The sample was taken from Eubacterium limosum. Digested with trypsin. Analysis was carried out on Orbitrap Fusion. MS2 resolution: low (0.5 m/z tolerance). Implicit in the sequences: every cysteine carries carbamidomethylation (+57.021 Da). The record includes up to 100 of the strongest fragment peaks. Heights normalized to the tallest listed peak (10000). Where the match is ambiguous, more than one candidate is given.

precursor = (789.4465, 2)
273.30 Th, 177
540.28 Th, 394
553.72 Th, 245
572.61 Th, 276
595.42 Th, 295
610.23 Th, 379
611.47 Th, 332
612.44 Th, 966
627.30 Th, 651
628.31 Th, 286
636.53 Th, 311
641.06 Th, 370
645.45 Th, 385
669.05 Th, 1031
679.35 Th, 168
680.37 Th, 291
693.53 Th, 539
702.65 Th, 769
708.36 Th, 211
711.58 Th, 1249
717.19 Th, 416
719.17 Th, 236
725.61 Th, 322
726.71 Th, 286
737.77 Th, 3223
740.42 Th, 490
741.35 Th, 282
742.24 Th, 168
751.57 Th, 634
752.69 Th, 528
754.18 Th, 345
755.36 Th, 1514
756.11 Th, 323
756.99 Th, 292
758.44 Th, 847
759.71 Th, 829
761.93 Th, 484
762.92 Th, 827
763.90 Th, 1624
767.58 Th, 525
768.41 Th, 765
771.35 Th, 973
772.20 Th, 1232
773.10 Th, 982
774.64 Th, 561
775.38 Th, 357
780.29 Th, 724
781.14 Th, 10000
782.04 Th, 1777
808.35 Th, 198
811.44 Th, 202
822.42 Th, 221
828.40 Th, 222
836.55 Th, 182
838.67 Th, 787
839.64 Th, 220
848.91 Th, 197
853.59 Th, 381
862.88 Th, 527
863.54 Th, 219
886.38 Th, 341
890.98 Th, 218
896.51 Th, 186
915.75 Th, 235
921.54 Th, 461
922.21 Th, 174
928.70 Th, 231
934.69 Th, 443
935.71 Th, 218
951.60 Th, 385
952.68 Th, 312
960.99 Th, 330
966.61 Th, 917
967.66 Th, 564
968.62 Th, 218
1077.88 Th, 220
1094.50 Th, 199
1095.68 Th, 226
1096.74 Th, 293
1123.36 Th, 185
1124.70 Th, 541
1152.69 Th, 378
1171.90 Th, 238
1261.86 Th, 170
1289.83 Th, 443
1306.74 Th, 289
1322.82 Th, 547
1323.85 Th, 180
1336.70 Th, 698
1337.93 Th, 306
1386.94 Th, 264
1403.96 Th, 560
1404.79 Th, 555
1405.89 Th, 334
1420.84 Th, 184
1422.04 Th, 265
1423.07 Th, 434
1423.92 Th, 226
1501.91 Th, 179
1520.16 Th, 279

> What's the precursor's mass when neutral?
1576.878 Da, obtained as 2 × (m/z − 1.00728).

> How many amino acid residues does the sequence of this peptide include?
Number of residues: 13.

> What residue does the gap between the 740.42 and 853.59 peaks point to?
They sit 113.17 apart, and that matches leucine or isoleucine (L/I) (residue mass 113.08).

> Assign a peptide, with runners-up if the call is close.
RVNLELILSNHNR
Confidence in the match: 0.99
Competing matches: none

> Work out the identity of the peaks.
mz,ion
540.28,y(4)
627.30,y(5)
740.42,y(6)
853.59,y(7)
966.61,y(8)
1095.68,y(9)
1322.82,y(11)
711.58,y(12)++
612.44,b(5)
725.61,b(6)
838.67,b(7)
951.60,b(8)
1152.69,b(10)
1289.83,b(11)
595.42,b(5)-NH3
934.69,b(8)-NH3
1386.94,b(12)-NH3
628.31,y(5) isotope
741.35,y(6) isotope
839.64,b(7) isotope
935.71,b(8)-NH3 isotope
967.66,y(8) isotope
1323.85,y(11) isotope

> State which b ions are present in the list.
b5, b6, b7, b8, b10 and b11.